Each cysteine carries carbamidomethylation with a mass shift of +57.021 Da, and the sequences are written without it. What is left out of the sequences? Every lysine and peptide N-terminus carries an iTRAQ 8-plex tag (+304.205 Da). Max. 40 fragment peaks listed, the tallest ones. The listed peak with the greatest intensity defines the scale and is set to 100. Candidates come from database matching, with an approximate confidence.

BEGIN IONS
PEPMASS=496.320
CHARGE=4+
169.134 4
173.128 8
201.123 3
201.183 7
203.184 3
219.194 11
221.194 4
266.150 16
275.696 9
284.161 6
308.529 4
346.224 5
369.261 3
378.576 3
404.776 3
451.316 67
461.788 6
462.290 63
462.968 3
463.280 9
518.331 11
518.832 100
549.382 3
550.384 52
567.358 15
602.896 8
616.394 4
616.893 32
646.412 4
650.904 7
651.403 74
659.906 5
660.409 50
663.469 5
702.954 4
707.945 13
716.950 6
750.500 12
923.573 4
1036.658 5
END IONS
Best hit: KADLPVSIVK (prob. 0.99)
Modifications: only the fixed ones
Monoisotopic mass: 1981.2704 Da
Backbone bonds with an ion: 9 of 9
Precursor neutral mass: 1981.251 Da
Order not shown by the fragments: none
Fragment matches: 451.316 = y1; 550.384 = y2; 275.696 = y2^2+; 663.469 = y3; 750.500 = y4; 369.261 = b1^2+; 404.776 = b2^2+; 923.573 = b3; 462.290 = b3^2+; 1036.658 = b4; 518.832 = b4^2+; 567.358 = b5^2+; 616.893 = b6^2+; 660.409 = b7^2+; 716.950 = b8^2+; 651.403 = b7-H2O^2+; 707.945 = b8-H2O^2+; 173.128 = SI-CO internal; 201.123 = SI internal; 266.150 = PVS-H2O internal; 284.161 = PVS internal

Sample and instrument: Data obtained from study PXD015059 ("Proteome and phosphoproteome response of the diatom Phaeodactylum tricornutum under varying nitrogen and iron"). Source organism: Phaeodactylum tricornutum. Conditions of this sample: material: cells; fraction: fraction 2. Mass spectrometer used: LTQ Orbitrap Velos.